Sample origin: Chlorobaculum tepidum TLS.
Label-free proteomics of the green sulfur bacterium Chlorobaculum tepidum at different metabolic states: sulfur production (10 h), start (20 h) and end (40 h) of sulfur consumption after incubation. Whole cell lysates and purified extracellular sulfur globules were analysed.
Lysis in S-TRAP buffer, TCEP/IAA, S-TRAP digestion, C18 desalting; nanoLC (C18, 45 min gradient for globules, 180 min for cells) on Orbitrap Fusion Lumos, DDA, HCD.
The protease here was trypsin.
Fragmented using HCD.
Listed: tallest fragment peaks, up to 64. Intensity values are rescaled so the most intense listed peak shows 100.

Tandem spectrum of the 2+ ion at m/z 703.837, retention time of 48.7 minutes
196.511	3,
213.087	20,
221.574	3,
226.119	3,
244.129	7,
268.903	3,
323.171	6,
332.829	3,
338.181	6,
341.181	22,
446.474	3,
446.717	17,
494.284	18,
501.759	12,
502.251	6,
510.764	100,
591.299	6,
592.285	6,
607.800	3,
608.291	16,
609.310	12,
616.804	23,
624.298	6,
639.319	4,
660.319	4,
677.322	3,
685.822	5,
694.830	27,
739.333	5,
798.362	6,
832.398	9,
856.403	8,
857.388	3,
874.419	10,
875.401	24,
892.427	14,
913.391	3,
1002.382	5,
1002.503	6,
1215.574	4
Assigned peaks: y2 +YR = 338.18 | y3 +R = 494.28 | y4 +D = 609.31 | y7 +PAD = 892.43 | y7++ = 446.72 | y8++ +K = 510.76 | y10++ +PD = 616.80 | y11++ +S = 660.32 | b8 = 798.36 | b9 +D = 913.39 | y4-H2O = 591.30 | y4-NH3 = 592.29 | y7-H2O = 874.42 | y7-NH3 = 875.40 | y8-H2O = 1002.50 | y8-H2O++ = 501.76 | y8-NH3++ = 502.25 | y10-NH3 = 1215.57 | y10-H2O++ = 607.80 | y10-NH3++ = 608.29 | a3 = 244.13 | prec-H2O++ = 694.83 | int PD = 213.09 | int PDK = 341.18 | int PDKPAD = 624.30
Call: SSPDKPADDRYR (99%)
Modifications: none
Elemental formula: C58H91N19O22
Calculated mass: 1405.6586 Da
Matched intensity: 85%
Backbone bonds with an ion: 7 of 11
Termini: one end was not made by the enzyme
Stretches of unproven order: P3-D4, P6-D8, Y11-R12